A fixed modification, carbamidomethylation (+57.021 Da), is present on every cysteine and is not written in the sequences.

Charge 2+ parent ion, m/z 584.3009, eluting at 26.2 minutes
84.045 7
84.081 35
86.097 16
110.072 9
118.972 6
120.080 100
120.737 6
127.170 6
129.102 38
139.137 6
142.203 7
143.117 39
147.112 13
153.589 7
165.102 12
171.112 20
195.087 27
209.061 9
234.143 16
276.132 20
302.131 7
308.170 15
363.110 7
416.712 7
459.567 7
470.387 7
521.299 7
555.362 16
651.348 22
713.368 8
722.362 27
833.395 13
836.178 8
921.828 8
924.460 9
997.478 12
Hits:
- AVFQNSSSLSK, probability 99%
Modifications: none
Molecular formula: C50H82N14O18
Matched intensity: 63%
Source protein: diguanylate cyclase (NITMOv2_4076, A0A0K2GHN5)
Species: Nitrospira moscoviensis
Assignments:
ion	m/z
imm(F)	120.080
a2	143.117
y1-H2O	129.102
imm(K-NH3)	84.081
y7	722.362
FQ internal	276.132
b2	171.112
imm(L/I)	86.097
y2	234.143
y8-NH3	833.395
y1	147.112
y9	997.478
imm(Q-NH3)	84.045
y8-H2O++	416.712

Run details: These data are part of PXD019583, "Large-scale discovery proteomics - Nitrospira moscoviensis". The sample analysed here came from Nitrospira moscoviensis. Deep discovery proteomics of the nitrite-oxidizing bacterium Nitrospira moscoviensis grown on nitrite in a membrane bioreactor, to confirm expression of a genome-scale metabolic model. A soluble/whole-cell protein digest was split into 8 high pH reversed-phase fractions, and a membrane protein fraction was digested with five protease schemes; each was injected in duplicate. The digestion used trypsin. Instrument: Q Exactive.